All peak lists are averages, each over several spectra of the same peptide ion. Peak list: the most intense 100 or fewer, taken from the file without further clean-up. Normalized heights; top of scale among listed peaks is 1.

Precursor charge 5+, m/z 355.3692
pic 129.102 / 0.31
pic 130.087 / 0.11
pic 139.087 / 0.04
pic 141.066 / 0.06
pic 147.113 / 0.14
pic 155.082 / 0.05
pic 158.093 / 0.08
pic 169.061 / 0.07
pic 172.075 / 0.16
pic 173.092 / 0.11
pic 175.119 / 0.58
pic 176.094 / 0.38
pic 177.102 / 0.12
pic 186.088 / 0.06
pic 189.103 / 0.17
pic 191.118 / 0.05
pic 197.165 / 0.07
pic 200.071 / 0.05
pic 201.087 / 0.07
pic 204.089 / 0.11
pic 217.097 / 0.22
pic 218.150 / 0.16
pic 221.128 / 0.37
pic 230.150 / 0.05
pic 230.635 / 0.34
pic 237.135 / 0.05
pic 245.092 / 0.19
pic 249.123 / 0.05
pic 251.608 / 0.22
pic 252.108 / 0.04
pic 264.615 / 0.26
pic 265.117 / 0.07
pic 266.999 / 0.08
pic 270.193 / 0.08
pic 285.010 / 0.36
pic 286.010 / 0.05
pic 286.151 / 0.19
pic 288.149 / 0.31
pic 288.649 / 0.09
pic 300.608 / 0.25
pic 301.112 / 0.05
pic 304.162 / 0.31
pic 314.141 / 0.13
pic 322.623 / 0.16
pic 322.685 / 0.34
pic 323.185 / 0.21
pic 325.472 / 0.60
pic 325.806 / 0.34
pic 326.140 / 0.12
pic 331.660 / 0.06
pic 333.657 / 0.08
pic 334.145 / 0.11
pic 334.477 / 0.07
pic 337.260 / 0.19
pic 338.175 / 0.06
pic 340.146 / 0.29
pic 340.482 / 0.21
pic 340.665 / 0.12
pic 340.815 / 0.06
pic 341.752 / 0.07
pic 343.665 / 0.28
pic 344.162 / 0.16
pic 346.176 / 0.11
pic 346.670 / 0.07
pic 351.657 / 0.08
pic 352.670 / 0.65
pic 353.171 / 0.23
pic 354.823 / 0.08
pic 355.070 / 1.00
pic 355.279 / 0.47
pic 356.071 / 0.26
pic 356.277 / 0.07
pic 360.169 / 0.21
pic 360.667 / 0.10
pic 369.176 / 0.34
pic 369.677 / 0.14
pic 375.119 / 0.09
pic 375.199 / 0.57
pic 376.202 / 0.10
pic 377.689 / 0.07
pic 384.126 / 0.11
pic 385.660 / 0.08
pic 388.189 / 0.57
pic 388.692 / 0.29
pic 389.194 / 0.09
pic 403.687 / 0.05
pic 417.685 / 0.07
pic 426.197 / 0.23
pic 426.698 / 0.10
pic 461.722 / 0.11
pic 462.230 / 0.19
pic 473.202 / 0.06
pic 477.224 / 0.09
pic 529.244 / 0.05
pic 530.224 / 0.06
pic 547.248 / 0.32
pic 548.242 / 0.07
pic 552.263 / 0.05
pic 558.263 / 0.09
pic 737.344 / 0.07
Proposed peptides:
- ANHRGGSGNFAEDRER, secure
Chemical formula: C70H109N29O26
From protein: Uncharacterized protein YmdF (ymdF, P56614)
Residues: 2-17
Taxon: Escherichia coli
Order not shown by the fragments: A1-N2, H3-S7
Peak identities: 158.093 -> a2, 169.061 -> b2-NH3, 172.075 -> GN internal, 173.092 -> AE-CO internal, 175.119 -> y1, 186.088 -> b2, 201.087 -> AE internal, 230.635 -> y3²⁺, 252.108 -> NH internal, 286.151 -> y2-H2O, 288.149 -> y4²⁺, 288.649 -> y4²⁺ isotope, 304.162 -> y2, 331.660 -> b7-H2O²⁺, 340.665 -> b7²⁺, 343.665 -> y5-H2O²⁺, 344.162 -> y5-H2O²⁺ isotope, 352.670 -> y5²⁺, 353.171 -> y5²⁺ isotope, 360.169 -> b8-H2O²⁺, 360.667 -> b8-H2O²⁺ isotope, 369.176 -> b8²⁺, 369.677 -> b8²⁺ isotope, 388.189 -> y6²⁺, 388.692 -> y6²⁺ isotope, 389.194 -> y6²⁺ 2nd isotope, 417.685 -> b9-NH3²⁺, 426.197 -> b9²⁺, 426.698 -> b9²⁺ isotope, 461.722 -> y7²⁺, 530.224 -> EDRE internal, 558.263 -> y4-NH3, 737.344 -> b8

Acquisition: Sample species: Escherichia coli. Fragmentation type: HCD.